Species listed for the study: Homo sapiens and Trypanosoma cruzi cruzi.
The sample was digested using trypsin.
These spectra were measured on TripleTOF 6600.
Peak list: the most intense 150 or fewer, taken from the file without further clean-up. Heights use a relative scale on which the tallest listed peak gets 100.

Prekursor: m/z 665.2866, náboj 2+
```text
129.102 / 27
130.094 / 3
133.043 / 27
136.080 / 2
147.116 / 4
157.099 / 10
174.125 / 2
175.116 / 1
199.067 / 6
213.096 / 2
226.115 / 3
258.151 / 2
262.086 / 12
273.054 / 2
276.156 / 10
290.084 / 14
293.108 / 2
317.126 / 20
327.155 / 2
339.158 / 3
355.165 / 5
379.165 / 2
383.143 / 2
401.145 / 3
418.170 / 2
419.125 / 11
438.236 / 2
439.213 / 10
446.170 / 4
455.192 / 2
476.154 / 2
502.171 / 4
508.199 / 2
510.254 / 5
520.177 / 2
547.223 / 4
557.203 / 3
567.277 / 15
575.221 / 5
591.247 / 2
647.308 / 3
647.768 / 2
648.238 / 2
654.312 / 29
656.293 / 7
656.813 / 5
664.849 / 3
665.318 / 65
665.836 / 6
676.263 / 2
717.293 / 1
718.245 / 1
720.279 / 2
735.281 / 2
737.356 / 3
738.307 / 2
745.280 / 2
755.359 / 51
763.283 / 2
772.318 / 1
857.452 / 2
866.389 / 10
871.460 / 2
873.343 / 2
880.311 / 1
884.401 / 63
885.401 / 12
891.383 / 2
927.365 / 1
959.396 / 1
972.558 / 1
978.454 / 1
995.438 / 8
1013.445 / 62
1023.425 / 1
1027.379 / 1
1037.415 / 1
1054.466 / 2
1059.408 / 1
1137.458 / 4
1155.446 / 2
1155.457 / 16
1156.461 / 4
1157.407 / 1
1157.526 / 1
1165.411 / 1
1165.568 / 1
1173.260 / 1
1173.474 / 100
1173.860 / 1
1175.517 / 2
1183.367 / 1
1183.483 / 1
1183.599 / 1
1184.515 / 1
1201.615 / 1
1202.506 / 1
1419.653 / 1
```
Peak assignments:
  276.156 y2 +EK
  439.213 y3 +Y
  510.254 y4 +A
  567.277 y5 +G
  654.312 y6 +S
  755.359 y7 +T
  884.401 y8 +E
  1013.445 y9 +E
  1173.474 y10 +C(cam)
  157.099 b2 +GV
  317.126 b3 +C(cam)
  446.170 b4 +E
  575.221 b5 +E
  676.263 b6 +T
  763.283 b7 +S
  737.356 y7-H2O
  866.389 y8-H2O
  995.438 y9-H2O
  1155.457 y10-H2O
  557.203 b5-H2O
  745.280 b7-H2O
  873.343 b9-H2O
  129.102 a2
  379.165 SGAY internal
  419.125 C(cam)EE internal
  133.043 Imm-C(cam)
  885.401 y8 isotope
  1156.461 y10-H2O isotope
Possible peptides:
  GVC(cam)EETSGAYEK (confidence 0.99)
Calculated monoisotopic mass: 1328.5554 Da; Precursor error: +2.4 ppm; Share of listed intensity explained: 69%; Bond coverage: 9 of 11; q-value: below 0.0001; Source protein: Protein AMBP (AMBP, P02760); Organism: Homo sapiens